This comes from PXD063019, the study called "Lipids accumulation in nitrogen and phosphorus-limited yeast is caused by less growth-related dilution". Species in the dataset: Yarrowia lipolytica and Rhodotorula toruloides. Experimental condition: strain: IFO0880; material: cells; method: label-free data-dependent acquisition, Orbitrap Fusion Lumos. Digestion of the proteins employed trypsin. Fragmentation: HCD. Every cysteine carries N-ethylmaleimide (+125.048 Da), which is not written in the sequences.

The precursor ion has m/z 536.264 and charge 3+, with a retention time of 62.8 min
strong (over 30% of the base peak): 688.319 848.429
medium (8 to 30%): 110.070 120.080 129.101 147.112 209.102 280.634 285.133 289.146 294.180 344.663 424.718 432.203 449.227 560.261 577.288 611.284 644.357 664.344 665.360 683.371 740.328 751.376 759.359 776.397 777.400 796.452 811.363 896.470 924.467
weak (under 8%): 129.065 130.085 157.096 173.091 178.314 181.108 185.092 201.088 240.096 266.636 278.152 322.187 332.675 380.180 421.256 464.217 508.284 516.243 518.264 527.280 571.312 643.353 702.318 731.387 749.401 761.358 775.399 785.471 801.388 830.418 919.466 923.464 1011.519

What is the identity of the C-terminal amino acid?
That is lysine (K).

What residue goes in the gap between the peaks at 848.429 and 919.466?
The separation is 71.037, consistent with alanine (A) at residue mass 71.037.

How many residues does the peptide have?
13 residues in total.

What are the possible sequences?
HFFQQAPSPSFWK, 0.98

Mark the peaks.
110.070 (imm. H), 120.080 (imm. F), 129.101 (y(1)-H2O), 130.085 (y(1)-NH3), 147.112 (y(1)), 157.096 (internal-PS-CO), 185.092 (internal-PS), 280.634 (b(4)++), 285.133 (b(2)), 332.675 (y(5)++), 344.663 (b(5)++), 380.180 (b(6)++), 424.718 (y(7)++), 432.203 (b(3)), 516.243 (internal-PSPSF), 560.261 (b(4)), 664.344 (y(5)), 688.319 (b(5)), 702.318 (internal-PSPSFW), 751.376 (y(6)), 759.359 (b(6)), 830.418 (y(7)-H2O), 848.429 (y(7)), 919.466 (y(8))
Likely also present: KPIEQSLAEFADMK, 3+, precursor 536.28. Ions: 278.152 (y(2)), 464.217 (y(4)), 611.284 (y(5)), 683.371 (b(6)), 740.328 (y(6)), 796.452 (b(7)), 811.363 (y(7))